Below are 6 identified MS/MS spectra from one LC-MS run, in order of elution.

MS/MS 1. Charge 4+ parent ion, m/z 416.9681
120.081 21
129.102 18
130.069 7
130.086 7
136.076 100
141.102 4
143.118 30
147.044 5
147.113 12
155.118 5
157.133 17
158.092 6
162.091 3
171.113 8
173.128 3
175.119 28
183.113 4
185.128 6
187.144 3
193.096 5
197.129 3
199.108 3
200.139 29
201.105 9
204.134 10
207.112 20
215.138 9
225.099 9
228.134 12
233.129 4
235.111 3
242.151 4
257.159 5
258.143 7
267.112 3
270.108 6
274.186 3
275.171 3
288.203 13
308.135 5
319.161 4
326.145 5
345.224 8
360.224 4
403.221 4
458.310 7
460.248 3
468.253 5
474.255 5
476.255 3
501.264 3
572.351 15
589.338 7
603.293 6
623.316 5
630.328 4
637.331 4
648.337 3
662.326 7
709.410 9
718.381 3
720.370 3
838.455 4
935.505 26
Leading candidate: YAGLTSHPEHNLAVR
Estimated probability: 99%
Alternative assignments: none in contention
Calculated monoisotopic mass: 1663.8431 Da | Cleavages seen: 10 of 14 | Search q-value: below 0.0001 | Residues whose order the peaks leave open: G3-H7
Peak identities: 136.076 [immonium Y], 143.118 [GL-28 internal], 200.139 [NL-28 internal], 175.119 [y1], 935.505 [y8], 207.112 [a2], 157.133 [LA-28 internal], 572.351 [y5], 228.134 [NL internal], 709.410 [y6], 225.099 [SH internal], 215.138 [LT internal], 171.113 [GL internal], 345.224 [y3], 458.310 [y4], 662.326 [PEHNLA internal], 158.092 [y1-17], 185.128 [LA internal], 468.253 [y8^2], 308.135 [TSH-18 internal], 326.145 [TSH internal], 257.159 [y2-17], 838.455 [y7], 242.151 [AGL internal], 197.129 [LT-18 internal], 274.186 [y2], 235.111 [b2], 501.264 [y14^3], 187.144 [LT-28 internal]

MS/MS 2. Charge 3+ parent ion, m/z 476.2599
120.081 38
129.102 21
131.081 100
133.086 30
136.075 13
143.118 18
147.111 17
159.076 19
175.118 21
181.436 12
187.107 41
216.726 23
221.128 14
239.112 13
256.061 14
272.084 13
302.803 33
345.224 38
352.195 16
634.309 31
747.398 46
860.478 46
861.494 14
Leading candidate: SAGITHIISSDLGR
Estimated probability: 90%
Alternative assignments: none in contention
Calculated monoisotopic mass: 1425.7576 Da | Cleavages seen: 6 of 13 | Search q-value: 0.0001 | Residues whose order the peaks leave open: S1-A2, G3-H6, S9-D11, L12-G13
Peak identities: 131.081 [a2], 747.398 [y7], 860.478 [y8], 345.224 [y3], 634.309 [y6], 175.118 [y1], 159.076 [b2], 352.195 [ITH internal], 239.112 [TH internal]

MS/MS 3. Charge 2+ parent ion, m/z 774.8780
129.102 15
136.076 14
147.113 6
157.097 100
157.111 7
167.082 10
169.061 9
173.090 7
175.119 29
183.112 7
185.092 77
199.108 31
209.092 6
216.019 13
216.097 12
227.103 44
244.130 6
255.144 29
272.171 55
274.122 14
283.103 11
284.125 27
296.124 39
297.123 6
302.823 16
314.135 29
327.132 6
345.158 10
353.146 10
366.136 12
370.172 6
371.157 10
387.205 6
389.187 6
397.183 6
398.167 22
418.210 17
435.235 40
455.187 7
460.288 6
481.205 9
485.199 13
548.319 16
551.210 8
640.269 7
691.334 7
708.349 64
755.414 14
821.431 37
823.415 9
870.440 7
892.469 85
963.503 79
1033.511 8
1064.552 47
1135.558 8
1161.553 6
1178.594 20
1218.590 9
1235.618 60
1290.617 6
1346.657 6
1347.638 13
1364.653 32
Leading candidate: SPEGNTAAIC[Carbamidomethyl]IYPR
Estimated probability: 99%
Alternative assignments: none in contention
Calculated monoisotopic mass: 1547.7402 Da | Cleavages seen: 12 of 13 | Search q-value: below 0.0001 | Residues whose order the peaks leave open: S1-P2
Peak identities: 157.097 [a2], 892.469 [y7], 963.503 [y8], 185.092 [b2], 708.349 [y5], 1235.618 [y11], 272.171 [y2], 1064.552 [y9], 227.103 [PE internal], 435.235 [y3], 296.124 [b3-18], 821.431 [y6], 1364.653 [y12], 199.108 [PE-28 internal], 255.144 [y2-17], 175.119 [y1], 314.135 [b3], 284.125 [PEG internal], 398.167 [PEGN internal], 1178.594 [y10], 418.210 [y3-17], 548.319 [y4], 136.076 [immonium Y], 274.122 [IC[Carbamidomethyl] internal], 1347.638 [y12-17], 485.199 [b5], 216.097 [NT internal], 353.146 [b4-18], 167.082 [b2-18], 345.158 [AIC[Carbamidomethyl] internal], 371.157 [b4], 1218.590 [y11-17], 173.090 [TA internal], 387.205 [IC[Carbamidomethyl]I internal], 1346.657 [y12-18], 244.130 [TAA internal], 209.092 [PE-18 internal]

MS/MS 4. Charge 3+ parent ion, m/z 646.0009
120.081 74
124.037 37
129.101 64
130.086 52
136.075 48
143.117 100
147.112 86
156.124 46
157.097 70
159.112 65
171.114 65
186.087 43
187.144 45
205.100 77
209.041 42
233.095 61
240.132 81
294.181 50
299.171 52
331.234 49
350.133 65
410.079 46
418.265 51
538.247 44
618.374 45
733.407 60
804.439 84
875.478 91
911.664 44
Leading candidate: TMAC[Carbamidomethyl]GIAGLSVAADSLSAIK
Estimated probability: 90%
Alternative assignments: none in contention
Calculated monoisotopic mass: 1934.9805 Da | Cleavages seen: 8 of 19 | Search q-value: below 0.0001 | Residues whose order the peaks leave open: T1-M2, A3-V11, S15-L16, A18-I19
Peak identities: 875.478 [y9], 147.112 [y1], 804.439 [y8], 205.100 [a2], 129.101 [y1-18], 233.095 [b2], 733.407 [y7], 130.086 [y1-17], 299.171 [GIAG internal], 418.265 [y4], 331.234 [y3], 618.374 [y6]

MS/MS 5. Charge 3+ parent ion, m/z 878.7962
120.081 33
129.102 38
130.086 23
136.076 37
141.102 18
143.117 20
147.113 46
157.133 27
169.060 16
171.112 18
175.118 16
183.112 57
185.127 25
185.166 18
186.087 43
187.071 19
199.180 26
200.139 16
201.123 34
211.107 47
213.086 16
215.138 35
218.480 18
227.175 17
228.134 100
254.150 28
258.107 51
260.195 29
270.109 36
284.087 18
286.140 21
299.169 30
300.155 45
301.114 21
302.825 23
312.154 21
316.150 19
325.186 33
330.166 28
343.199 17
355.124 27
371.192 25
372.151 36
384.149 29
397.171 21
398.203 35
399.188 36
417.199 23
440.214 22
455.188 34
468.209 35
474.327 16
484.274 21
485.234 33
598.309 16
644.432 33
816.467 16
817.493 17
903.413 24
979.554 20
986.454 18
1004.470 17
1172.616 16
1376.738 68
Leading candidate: LNADALITDLSMPGDKYGDGITLIK
Estimated probability: 90%
Alternative assignments: none in contention
Calculated monoisotopic mass: 2633.3622 Da | Cleavages seen: 8 of 24 | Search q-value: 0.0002 | Residues whose order the peaks leave open: L1-N2, D4-A5, L6-M12, P13-D19, G20-I21, T22-L23
Peak identities: 228.134 [b2], 1376.738 [y13], 258.107 [ADA internal], 211.107 [b2-17], 147.113 [y1], 300.155 [DAL internal], 129.102 [y1-18], 136.076 [immonium Y], 270.109 [PGD internal], 372.151 [NADA internal], 398.203 [PGDK internal], 468.209 [b5-17], 485.234 [b5], 644.432 [y6], 299.169 [b3], 260.195 [y2], 330.166 [ITD internal], 371.192 [ADAL internal], 130.086 [y1-17], 417.199 [TDLS internal], 286.140 [DGI internal], 397.171 [b4-17], 312.154 [ITD-18 internal], 301.114 [NAD internal], 316.150 [DLS internal], 474.327 [y4], 200.139 [a2]

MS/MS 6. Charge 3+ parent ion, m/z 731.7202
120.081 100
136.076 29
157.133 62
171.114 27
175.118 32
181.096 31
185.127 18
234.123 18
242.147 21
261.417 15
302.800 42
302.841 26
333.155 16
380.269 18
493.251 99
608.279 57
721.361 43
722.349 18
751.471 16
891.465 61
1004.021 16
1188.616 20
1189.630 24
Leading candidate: AIGFAGVQNFPTVGLIDGNFR
Estimated probability: 90%
Alternative assignments: none in contention
Calculated monoisotopic mass: 2192.1378 Da | Cleavages seen: 7 of 20 | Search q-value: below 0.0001 | Residues whose order the peaks leave open: A1-I2, F4-V13, G14-L15, G18-F20
Peak identities: 120.081 [immonium F], 493.251 [y4], 157.133 [a2], 891.465 [y8], 608.279 [y5], 721.361 [y6], 175.118 [y1], 171.114 [IG internal], 242.147 [b3], 185.127 [b2], 333.155 [GFAG internal]

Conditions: The study covers Candida albicans and Proteus mirabilis HI4320. Conditions of this sample: strain: HI4320; medium: KBM cell culture medium; treatment: none (unconditioned medium); time: 5 h. Protein digestion was performed with trypsin. Spectra from Q Exactive HF.